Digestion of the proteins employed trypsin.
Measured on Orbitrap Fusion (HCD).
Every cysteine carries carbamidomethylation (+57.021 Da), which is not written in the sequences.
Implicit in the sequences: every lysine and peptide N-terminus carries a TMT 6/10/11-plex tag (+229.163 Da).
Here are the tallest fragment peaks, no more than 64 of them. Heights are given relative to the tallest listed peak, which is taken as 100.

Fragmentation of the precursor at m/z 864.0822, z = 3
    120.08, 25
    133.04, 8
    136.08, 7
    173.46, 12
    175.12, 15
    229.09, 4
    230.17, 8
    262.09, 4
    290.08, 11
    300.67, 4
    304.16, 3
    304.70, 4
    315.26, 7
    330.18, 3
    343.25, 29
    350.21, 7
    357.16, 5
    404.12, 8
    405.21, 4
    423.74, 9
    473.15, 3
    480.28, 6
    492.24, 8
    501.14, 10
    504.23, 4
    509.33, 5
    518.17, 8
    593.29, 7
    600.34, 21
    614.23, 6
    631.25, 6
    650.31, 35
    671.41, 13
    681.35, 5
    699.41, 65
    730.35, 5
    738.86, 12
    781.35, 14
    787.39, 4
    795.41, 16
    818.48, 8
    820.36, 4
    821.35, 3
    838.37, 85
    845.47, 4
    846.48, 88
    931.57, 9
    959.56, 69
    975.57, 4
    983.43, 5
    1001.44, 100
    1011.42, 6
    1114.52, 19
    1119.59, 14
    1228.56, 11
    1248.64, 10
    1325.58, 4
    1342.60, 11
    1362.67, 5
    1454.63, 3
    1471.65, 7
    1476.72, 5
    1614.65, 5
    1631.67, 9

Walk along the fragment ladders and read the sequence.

A neutral mass of 2589.225 Da follows from the precursor at m/z 864.0822 with charge 3+.

y series, C-terminal residue first, counted from water plus a proton (19.018):
y1 175.12: +156.10 = R
y2 304.16: +129.04 = E
y3 405.21: +101.05 = T
y4 492.24: +87.03 = S
y5 593.29: +101.05 = T
y6 650.31: +57.02 = G
y7 781.35: +131.04 = M
y8 838.37: +57.02 = G
y9 1001.44: +163.07 = Y
y10 1114.52: +113.08 = L/I
y11 1228.56: +114.04 = N
y12 1342.60: +114.04 = N
y13 1471.65: +129.05 = E
y14 1631.67: +160.02 = C(+57.02)
The gap from the last y ion to the whole peptide (MH+) is 958.56, which corresponds to an unread stretch

b fragments, read from the N-terminus, starting with one proton (1.007):
b1 343.25: +342.24 = L/I with the terminal +229.16
b3 600.34: +257.09 = a gap that may be C(+57.02) + P, or E + Q (this step gives no order)
b4 699.41: +99.07 = V
b5 846.48: +147.07 = F
b6 959.56: +113.08 = L/I
b7 1119.59: +160.03 = C(+57.02)
b8 1248.64: +129.05 = E
b9 1362.67: +114.03 = N
b10 1476.72: +114.05 = N

So far the sequence reads L[gap 257.09]VFLCENNLYGMGTSTER, with masses in place of the unread parts. L = Leu or Ile.

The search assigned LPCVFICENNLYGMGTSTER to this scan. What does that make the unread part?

The gap of 257.09 is PC(cam), calculated 257.083.
Peptide mass: 2589.223 Da (calculated).

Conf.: 0.99
Peak assignments: y1 = 175.12; y2 = 304.16; y3 = 405.21; y4 = 492.24; y5 = 593.29; y6 = 650.31; y7 = 781.35; y8 = 838.37; y9 = 1001.44; y10 = 1114.52; y11 = 1228.56; y12 = 1342.60; y13 = 1471.65; y14 = 1631.67; b1 = 343.25; b3 = 600.34; b4 = 699.41; b5 = 846.48; b6 = 959.56; b7 = 1119.59; b8 = 1248.64; b9 = 1362.67; b10 = 1476.72; y8-H2O = 820.36; y8-NH3 = 821.35; y9-H2O = 983.43; y12-NH3 = 1325.58; y13-NH3 = 1454.63; y14-NH3 = 1614.65; a1 = 315.26; a4 = 671.41; a5 = 818.48; a6 = 931.57; internal NN = 229.09; internal CE-CO = 262.09; internal CE = 290.08; internal PCV = 357.16; internal CEN = 404.12; internal PCVF = 504.23; internal CENN = 518.17; immonium F = 120.08; immonium C(cam) = 133.04; immonium Y = 136.08; intact tag = 230.17